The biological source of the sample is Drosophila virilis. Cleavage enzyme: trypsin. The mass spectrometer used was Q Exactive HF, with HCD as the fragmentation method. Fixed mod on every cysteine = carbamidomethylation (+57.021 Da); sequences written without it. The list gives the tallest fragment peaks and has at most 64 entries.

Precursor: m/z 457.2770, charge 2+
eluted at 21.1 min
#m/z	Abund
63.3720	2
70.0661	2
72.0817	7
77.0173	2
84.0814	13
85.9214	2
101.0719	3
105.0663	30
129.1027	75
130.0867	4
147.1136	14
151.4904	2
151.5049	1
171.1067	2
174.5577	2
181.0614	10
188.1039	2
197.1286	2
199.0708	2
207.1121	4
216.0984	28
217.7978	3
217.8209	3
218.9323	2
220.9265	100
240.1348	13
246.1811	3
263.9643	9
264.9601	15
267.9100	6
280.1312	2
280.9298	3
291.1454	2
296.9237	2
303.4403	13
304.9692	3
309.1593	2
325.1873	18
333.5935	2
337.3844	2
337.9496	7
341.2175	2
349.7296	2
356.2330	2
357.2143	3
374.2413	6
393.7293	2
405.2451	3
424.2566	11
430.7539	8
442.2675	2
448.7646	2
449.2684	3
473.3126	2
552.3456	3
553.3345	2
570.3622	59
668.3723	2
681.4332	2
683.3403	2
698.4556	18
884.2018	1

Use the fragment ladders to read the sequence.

A neutral mass of 912.539 Da follows from the precursor at m/z 457.2770 with charge 2+.

Beginning at water plus a proton (19.018), read the y ions from the C-terminus:
y1 147.1136: +128.0958 = K
y2 246.1811: +99.0675 = V
y3 374.2413: +128.0602 = Q
y4 473.3126: +99.0713 = V
y5 570.3622: +97.0496 = P
y6 698.4556: +128.0934 = K
Final y -> MH+: 215.09 = perhaps N + T, or Q + S (order unknown)

Series: b; read from: N-terminus; start: a proton (1.007):
b2 216.0984: +215.0911 = perhaps N + T, or Q + S (order unknown)
b? 668.3723: +452.2739 = a gap, not read here
MH+ - H2O - last b ion: 227.16 = perhaps K + V (order unknown)

These steps get as far as <215.0911>KPVQVK, leaving the gaps open.

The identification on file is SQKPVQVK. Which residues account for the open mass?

215.0911: SQ, 215.091 by calculation
Total: 912.539 Da calculated, 912.539 Da from the precursor.

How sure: almost certain, 99%
Fragment assignments: y1 (147.1136), y2 (246.1811), y3 (374.2413), y4 (473.3126), y5 (570.3622), y6 (698.4556), y6^2 (349.7296), b2 (216.0984), b6 (668.3723), y1-H2O (129.1027), y1-NH3 (130.0867), y3-H2O (356.2330), y3-NH3 (357.2143), y5-NH3 (553.3345), y6-NH3 (681.4332), y6-NH3^2 (341.2175), y7-NH3^2 (405.2451), b2-NH3 (199.0708), a2 (188.1039), precursor-NH3^2 (448.7646), int. PVQ (325.1873), int. PVQV (424.2566), imm(P) (70.0661), imm(V) (72.0817), imm(K-NH3) (84.0814), imm(Q) (101.0719)